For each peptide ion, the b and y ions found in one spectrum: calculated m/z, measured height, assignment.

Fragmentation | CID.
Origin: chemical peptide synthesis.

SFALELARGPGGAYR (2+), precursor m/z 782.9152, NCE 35
(235.108, 10%) = b_2
(306.145, 16%) = b_3
(338.182, 4%) = y_2
(339.172, 3%) = y_7^2+
(409.219, 5%) = y_3
(417.222, 6%) = y_8^2+
(419.229, 5%) = b_4
(452.741, 4%) = y_9^2+
(466.241, 5%) = y_4
(473.261, 2%) = b_9^2+
(509.283, 70%) = y_10^2+
(523.262, 5%) = y_5
(548.271, 9%) = b_5
(550.298, 3%) = b_11^2+
(578.809, 4%) = b_12^2+
(614.328, 3%) = b_13^2+
(620.315, 30%) = y_6
(630.346, 9%) = y_12^2+
(661.356, 11%) = b_6
(665.865, 16%) = y_13^2+
(677.337, 100%) = y_7
(732.393, 5%) = b_7
(739.399, 10%) = y_14^2+
(833.438, 5%) = y_8
(888.494, 71%) = b_8
(904.475, 5%) = y_9
(945.515, 15%) = b_9
(1017.559, 2%) = y_10
(1042.568, 2%) = b_10
(1099.589, 10%) = b_11
(1146.601, 2%) = y_11
(1156.611, 7%) = b_12
(1227.648, 14%) = b_13
(1259.686, 1%) = y_12
(1330.723, 1%) = y_13
(1390.711, 29%) = b_14

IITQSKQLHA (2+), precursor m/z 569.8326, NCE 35
(227.114, 28%) = y_2
(227.175, 28%) = b_2
(328.223, 5%) = b_3
(340.198, 3%) = y_3
(342.195, 2%) = y_6^2+
(400.237, 2%) = b_7^2+
(406.225, 1%) = y_7^2+
(456.749, 100%) = y_8^2+
(456.779, 100%) = b_8^2+
(468.257, 8%) = y_4
(513.291, 24%) = y_9^2+
(525.309, 98%) = b_9^2+
(543.314, 8%) = b_5
(596.352, 13%) = y_5
(671.409, 3%) = b_6
(683.383, 30%) = y_6
(799.467, 5%) = b_7
(811.442, 7%) = y_7
(912.490, 79%) = y_8
(912.551, 79%) = b_8
(1025.574, 1%) = y_9

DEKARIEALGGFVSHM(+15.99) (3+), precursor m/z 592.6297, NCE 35
(187.090, 1%) = b_3^2+
(245.077, 8%) = b_2
(245.110, 8%) = y_4^2+
(300.659, 3%) = b_5^2+
(303.112, 11%) = y_2
(318.644, 5%) = y_5^2+
(347.155, 4%) = y_6^2+
(357.201, 4%) = b_6^2+
(373.172, 2%) = b_3
(375.666, 3%) = y_7^2+
(390.144, 28%) = y_3
(421.722, 17%) = b_7^2+
(432.208, 4%) = y_8^2+
(444.209, 10%) = b_4
(457.241, 17%) = b_8^2+
(467.726, 5%) = y_9^2+
(489.213, 30%) = y_4
(513.783, 62%) = b_9^2+
(542.293, 36%) = b_10^2+
(570.804, 14%) = b_11^2+
(600.310, 3%) = b_5
(636.281, 22%) = y_5
(644.338, 19%) = b_12^2+
(666.840, 17%) = y_12^2+
(693.302, 42%) = y_6
(702.359, 44%) = y_13^2+
(713.394, 7%) = b_6
(737.388, 20%) = b_14^2+
(750.324, 100%) = y_7
(766.406, 42%) = y_14^2+
(805.918, 60%) = b_15^2+
(830.927, 1%) = y_15^2+
(842.437, 5%) = b_7
(863.408, 11%) = y_8
(913.474, 12%) = b_8
(934.445, 11%) = y_9
(1026.558, 8%) = b_9
(1063.488, 1%) = y_10
(1083.579, 3%) = b_10
(1140.601, 2%) = b_11
(1176.572, 1%) = y_11
(1287.669, 1%) = b_12
(1386.738, 1%) = b_13
(1473.770, 1%) = b_14

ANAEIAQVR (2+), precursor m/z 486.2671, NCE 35
(175.119, 8%) = y_1
(186.087, 20%) = b_2
(237.145, 1%) = y_4^2+
(257.124, 15%) = b_3
(274.187, 19%) = y_2
(293.687, 1%) = y_5^2+
(358.208, 4%) = y_6^2+
(386.167, 28%) = b_4
(393.727, 10%) = y_7^2+
(402.246, 30%) = y_3
(450.749, 7%) = y_8^2+
(473.283, 100%) = y_4
(499.251, 42%) = b_5
(570.288, 16%) = b_6
(586.367, 73%) = y_5
(698.347, 12%) = b_7
(715.410, 40%) = y_6
(786.447, 51%) = y_7
(797.415, 11%) = b_8
(900.490, 1%) = y_8

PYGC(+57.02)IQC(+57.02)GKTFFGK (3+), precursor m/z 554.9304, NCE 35
(176.105, 1%) = y_3^2+
(204.134, 1%) = y_2
(261.123, 8%) = b_2
(300.163, 1%) = y_5^2+
(318.145, 2%) = b_3
(351.203, 2%) = y_3
(364.211, 1%) = y_6^2+
(392.721, 1%) = y_7^2+
(472.737, 3%) = y_8^2+
(478.175, 4%) = b_4
(498.271, 2%) = y_4
(532.736, 1%) = b_9^2+
(536.766, 3%) = y_9^2+
(583.260, 1%) = b_10^2+
(591.260, 3%) = b_5
(593.308, 5%) = y_10^2+
(599.319, 4%) = y_5
(656.794, 2%) = b_11^2+
(673.323, 5%) = y_11^2+
(701.834, 100%) = y_12^2+
(719.318, 3%) = b_6
(727.414, 1%) = y_6
(730.328, 1%) = b_12^2+
(758.839, 1%) = b_13^2+
(783.366, 49%) = y_13^2+
(784.435, 13%) = y_7
(879.349, 1%) = b_7
(936.370, 1%) = b_8
(944.466, 4%) = y_8
(1064.465, 1%) = b_9
(1072.524, 1%) = y_9
(1165.513, 1%) = b_10
(1185.609, 1%) = y_10
(1345.639, 1%) = y_11

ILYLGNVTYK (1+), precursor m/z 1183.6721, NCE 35
(390.239, 15%) = b_3
(411.224, 13%) = y_3
(503.323, 3%) = b_4
(510.292, 22%) = y_4
(560.344, 3%) = b_5
(624.335, 19%) = y_5
(674.387, 13%) = b_6
(681.357, 63%) = y_6
(773.456, 40%) = b_7
(794.441, 74%) = y_7
(874.503, 25%) = b_8
(957.504, 100%) = y_8
(1037.567, 35%) = b_9
(1070.588, 8%) = y_9

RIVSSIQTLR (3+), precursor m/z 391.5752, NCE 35
(144.605, 1%) = y_2^2+
(175.119, 15%) = y_1
(185.134, 10%) = b_3^2+
(195.129, 3%) = y_3^2+
(228.650, 1%) = b_4^2+
(259.158, 33%) = y_4^2+
(270.192, 1%) = b_2
(272.166, 1%) = b_5^2+
(288.203, 9%) = y_2
(315.700, 11%) = y_5^2+
(328.708, 65%) = b_6^2+
(359.216, 3%) = y_6^2+
(369.261, 6%) = b_3
(389.251, 1%) = y_3
(402.732, 5%) = y_7^2+
(443.261, 12%) = b_8^2+
(452.267, 1%) = y_8^2+
(456.293, 3%) = b_4
(517.309, 100%) = y_4
(543.325, 56%) = b_5
(630.393, 1%) = y_5
(656.409, 22%) = b_6
(717.425, 1%) = y_6
(784.468, 1%) = b_7
(804.457, 1%) = y_7
(885.515, 1%) = b_8

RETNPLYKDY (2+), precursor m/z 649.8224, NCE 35
(286.151, 1%) = b_2
(297.108, 3%) = y_2
(299.651, 2%) = b_5^2+
(351.179, 1%) = y_5^2+
(356.193, 1%) = b_6^2+
(387.199, 1%) = b_3
(425.203, 16%) = y_3
(437.725, 1%) = b_7^2+
(501.242, 18%) = b_4
(507.251, 1%) = y_8^2+
(559.285, 100%) = b_9^2+
(588.266, 11%) = y_4
(598.294, 1%) = b_5
(701.350, 1%) = y_5
(711.378, 41%) = b_6
(798.403, 7%) = y_6
(874.442, 55%) = b_7
(912.446, 1%) = y_7
(1002.537, 8%) = b_8
(1013.494, 1%) = y_8
(1117.564, 1%) = b_9
(1142.536, 1%) = y_9

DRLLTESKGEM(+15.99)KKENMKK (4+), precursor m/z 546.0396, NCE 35
(174.102, 1%) = y_4^3+
(193.113, 1%) = b_3^2+
(203.628, 1%) = y_3^2+
(217.116, 1%) = y_5^3+
(260.649, 1%) = y_4^2+
(272.135, 2%) = b_2
(275.208, 2%) = y_2
(300.179, 1%) = b_5^2+
(315.178, 2%) = b_8^3+
(325.171, 1%) = y_5^2+
(334.186, 1%) = b_9^3+
(364.701, 1%) = b_6^2+
(377.200, 1%) = b_10^3+
(385.219, 5%) = b_3
(389.218, 6%) = y_6^2+
(406.248, 2%) = y_3
(413.546, 6%) = y_10^3+
(426.212, 2%) = b_11^3+
(453.265, 5%) = y_7^2+
(456.244, 4%) = y_11^3+
(468.910, 4%) = b_12^3+
(472.264, 1%) = b_8^2+
(485.255, 100%) = y_12^3+
(498.303, 19%) = b_4
(511.608, 23%) = b_13^3+
(526.783, 20%) = y_8^2+
(528.269, 17%) = y_13^3+
(554.622, 6%) = b_14^3+
(565.296, 10%) = b_10^2+
(591.305, 3%) = y_9^2+
(599.351, 14%) = b_5
(599.646, 14%) = y_15^3+
(619.815, 54%) = y_10^2+
(636.317, 30%) = b_16^3+
(637.341, 10%) = y_16^3+
(638.814, 5%) = b_11^2+
(649.334, 18%) = y_5
(683.863, 5%) = y_11^2+
(702.861, 18%) = b_12^2+
(727.379, 15%) = y_12^2+
(728.394, 68%) = b_6
(766.909, 4%) = b_13^2+
(777.429, 6%) = y_6
(791.900, 1%) = y_13^2+
(815.426, 14%) = b_7
(831.430, 3%) = b_14^2+
(842.424, 3%) = y_14^2+
(888.451, 5%) = b_15^2+
(905.524, 1%) = y_7
(943.521, 6%) = b_8
(953.972, 7%) = b_16^2+
(955.508, 1%) = y_16^2+
(1000.542, 1%) = b_9
(1052.559, 1%) = y_8
(1129.585, 1%) = b_10
(1238.623, 1%) = y_10

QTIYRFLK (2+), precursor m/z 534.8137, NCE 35
(230.114, 19%) = b_2
(260.197, 10%) = y_2
(282.187, 1%) = y_4^2+
(331.685, 1%) = b_5^2+
(343.198, 6%) = b_3
(363.719, 7%) = y_5^2+
(405.219, 7%) = b_6^2+
(407.265, 15%) = y_3
(420.261, 15%) = y_6^2+
(461.761, 100%) = b_7^2+
(470.784, 16%) = y_7^2+
(506.261, 5%) = b_4
(563.366, 27%) = y_4
(662.362, 9%) = b_5
(726.430, 70%) = y_5
(809.430, 17%) = b_6
(839.514, 86%) = y_6
(922.515, 84%) = b_7
(940.561, 22%) = y_7

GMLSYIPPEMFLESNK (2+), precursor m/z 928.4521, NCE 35
(261.156, 1%) = y_2
(302.153, 1%) = b_3
(348.188, 1%) = y_3
(389.185, 1%) = b_4
(477.230, 1%) = y_4
(499.237, 1%) = y_8^2+
(547.763, 1%) = y_9^2+
(552.249, 3%) = b_5
(590.314, 1%) = y_5
(596.289, 2%) = y_10^2+
(652.831, 1%) = y_11^2+
(665.333, 16%) = b_6
(734.363, 1%) = y_12^2+
(737.383, 1%) = y_6
(762.385, 1%) = b_7
(777.879, 1%) = y_13^2+
(834.421, 1%) = y_14^2+
(859.438, 1%) = b_8
(868.423, 1%) = y_7
(899.941, 8%) = y_15^2+
(988.481, 1%) = b_9
(997.466, 1%) = y_8
(1094.519, 1%) = y_9
(1119.521, 1%) = b_10
(1191.571, 100%) = y_10
(1266.590, 1%) = b_11
(1304.656, 9%) = y_11
(1379.674, 1%) = b_12
(1467.719, 1%) = y_12
(1508.716, 1%) = b_13
(1554.751, 1%) = y_13
(1595.748, 1%) = b_14
(1709.791, 1%) = b_15

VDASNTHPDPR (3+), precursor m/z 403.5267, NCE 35
(175.119, 1%) = y_1
(194.103, 1%) = y_3^2+
(215.103, 23%) = b_2
(242.629, 1%) = y_4^2+
(272.172, 100%) = y_2
(286.140, 3%) = b_3
(311.159, 1%) = y_5^2+
(363.164, 1%) = b_7^2+
(373.172, 1%) = b_4
(387.199, 1%) = y_3
(418.704, 3%) = y_7^2+
(462.220, 6%) = y_8^2+
(469.204, 82%) = b_9^2+
(484.251, 2%) = y_4
(487.215, 1%) = b_5
(497.739, 79%) = y_9^2+
(555.252, 27%) = y_10^2+
(588.262, 1%) = b_6
(621.310, 1%) = y_5
(725.321, 2%) = b_7
(822.374, 1%) = b_8
(836.401, 1%) = y_7

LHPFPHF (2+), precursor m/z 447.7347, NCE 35
(166.086, 4%) = y_1
(251.150, 71%) = b_2
(274.137, 1%) = y_4^2+
(303.145, 1%) = y_2
(322.663, 1%) = y_5^2+
(348.203, 1%) = b_3
(365.195, 9%) = b_6^2+
(391.193, 5%) = y_6^2+
(400.198, 5%) = y_3
(495.271, 1%) = b_4
(547.266, 1%) = y_4
(592.324, 1%) = b_5
(644.319, 100%) = y_5
(729.383, 1%) = b_6
(781.378, 1%) = y_6

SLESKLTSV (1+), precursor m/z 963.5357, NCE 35
(306.166, 1%) = y_3
(330.166, 5%) = b_3
(417.198, 13%) = b_4
(419.250, 1%) = y_4
(545.293, 26%) = b_5
(547.345, 9%) = y_5
(634.377, 28%) = y_6
(658.377, 90%) = b_6
(759.425, 100%) = b_7
(763.420, 11%) = y_7
(846.457, 75%) = b_8
(876.504, 1%) = y_8